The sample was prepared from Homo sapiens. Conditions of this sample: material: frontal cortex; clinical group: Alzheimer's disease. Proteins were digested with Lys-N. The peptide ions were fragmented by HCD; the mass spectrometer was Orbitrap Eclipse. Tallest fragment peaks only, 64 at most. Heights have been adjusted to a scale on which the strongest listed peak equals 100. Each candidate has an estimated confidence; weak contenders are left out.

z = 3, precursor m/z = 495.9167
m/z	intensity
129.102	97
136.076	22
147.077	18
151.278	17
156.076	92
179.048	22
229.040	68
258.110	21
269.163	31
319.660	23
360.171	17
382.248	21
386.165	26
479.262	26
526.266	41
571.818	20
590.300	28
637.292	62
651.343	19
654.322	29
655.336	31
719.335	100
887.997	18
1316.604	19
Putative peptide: KVM[Oxidation]SQEIQEQLH
Match probability: 0.99
Modified residues: oxidation on M3 | Formula: C62H104N18O22S | Calculated monoisotopic mass: 1484.7293 Da | Bond coverage: 6 of 11 | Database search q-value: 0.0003 | Protein: Cytoplasmic dynein 1 heavy chain 1 (DYNC1H1, Q14204) | Species: Homo sapiens
Fragment matches: 156.08 (y(1)) | 269.16 (y(2)) | 526.27 (y(4)) | 654.32 (y(5)) | 590.30 (b(5)) | 719.34 (b(6)) | 360.17 (b(6)^2) | 637.29 (y(5)-NH3) | 258.11 (internal-QE)